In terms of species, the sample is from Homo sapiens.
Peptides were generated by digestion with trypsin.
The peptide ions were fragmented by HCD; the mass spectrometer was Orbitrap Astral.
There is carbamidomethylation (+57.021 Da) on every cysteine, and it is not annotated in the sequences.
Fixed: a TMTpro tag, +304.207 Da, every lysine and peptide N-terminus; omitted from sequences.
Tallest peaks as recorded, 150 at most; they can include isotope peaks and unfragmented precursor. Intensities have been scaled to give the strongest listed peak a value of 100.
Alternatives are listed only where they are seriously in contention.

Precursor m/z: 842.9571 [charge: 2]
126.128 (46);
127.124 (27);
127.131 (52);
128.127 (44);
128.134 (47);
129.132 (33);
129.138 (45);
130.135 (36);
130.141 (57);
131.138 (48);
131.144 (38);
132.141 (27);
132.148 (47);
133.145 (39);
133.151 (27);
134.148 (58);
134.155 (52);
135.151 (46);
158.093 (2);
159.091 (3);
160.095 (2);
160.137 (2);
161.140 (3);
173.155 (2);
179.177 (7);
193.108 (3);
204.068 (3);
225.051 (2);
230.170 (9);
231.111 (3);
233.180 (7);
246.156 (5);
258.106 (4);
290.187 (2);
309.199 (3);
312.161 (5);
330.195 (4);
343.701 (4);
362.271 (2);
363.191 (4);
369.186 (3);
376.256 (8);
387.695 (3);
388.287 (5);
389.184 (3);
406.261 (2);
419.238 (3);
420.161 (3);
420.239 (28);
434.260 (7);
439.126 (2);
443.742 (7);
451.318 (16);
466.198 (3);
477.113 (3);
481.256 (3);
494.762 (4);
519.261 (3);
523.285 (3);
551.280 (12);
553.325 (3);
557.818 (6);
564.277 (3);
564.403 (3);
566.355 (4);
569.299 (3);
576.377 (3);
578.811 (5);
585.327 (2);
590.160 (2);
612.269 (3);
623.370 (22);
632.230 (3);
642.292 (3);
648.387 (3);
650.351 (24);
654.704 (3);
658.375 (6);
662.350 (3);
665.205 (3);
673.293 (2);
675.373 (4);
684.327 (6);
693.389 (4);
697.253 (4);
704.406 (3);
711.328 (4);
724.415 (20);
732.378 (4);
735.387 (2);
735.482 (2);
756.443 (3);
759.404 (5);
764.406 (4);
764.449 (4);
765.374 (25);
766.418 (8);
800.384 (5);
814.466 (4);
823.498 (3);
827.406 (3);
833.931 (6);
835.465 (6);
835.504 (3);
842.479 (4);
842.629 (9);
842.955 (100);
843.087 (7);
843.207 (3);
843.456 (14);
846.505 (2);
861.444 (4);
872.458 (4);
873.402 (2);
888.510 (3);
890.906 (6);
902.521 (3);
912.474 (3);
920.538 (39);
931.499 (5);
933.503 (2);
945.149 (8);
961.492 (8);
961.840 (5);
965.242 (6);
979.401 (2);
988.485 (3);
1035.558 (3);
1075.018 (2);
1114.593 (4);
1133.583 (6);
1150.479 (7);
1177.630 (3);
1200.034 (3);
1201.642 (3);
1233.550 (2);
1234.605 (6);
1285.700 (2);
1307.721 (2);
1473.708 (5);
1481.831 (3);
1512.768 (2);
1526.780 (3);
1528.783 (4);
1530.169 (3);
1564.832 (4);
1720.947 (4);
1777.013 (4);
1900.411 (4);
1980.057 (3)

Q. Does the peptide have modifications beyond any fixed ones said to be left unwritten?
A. Negative.

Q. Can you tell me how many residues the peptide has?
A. Peptide length = 10 residues.

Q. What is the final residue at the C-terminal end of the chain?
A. Lysine [K].

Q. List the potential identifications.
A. DMVDPVTGDK
Posterior probability: 99%

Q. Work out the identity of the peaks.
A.
842.96  prec^2
134.15  reporter ion
130.14  reporter ion
127.13  reporter ion
134.16  reporter ion
131.14  reporter ion
128.13  reporter ion
132.15  reporter ion
135.15  reporter ion
126.13  reporter ion
129.14  reporter ion
128.13  reporter ion
133.15  reporter ion
920.54  y6
131.14  reporter ion
130.14  reporter ion
129.13  reporter ion
420.24  b1
127.12  reporter ion
133.15  reporter ion
132.14  reporter ion
765.37  b4
650.35  b3
623.37  y3
724.42  y4
451.32  y1
843.46  prec^2 iso1
551.28  b2
961.49  b6
1234.61  b9
566.36  y2
823.50  y5
523.29  a2
1035.56  y7
902.52  y6-18
933.50  a6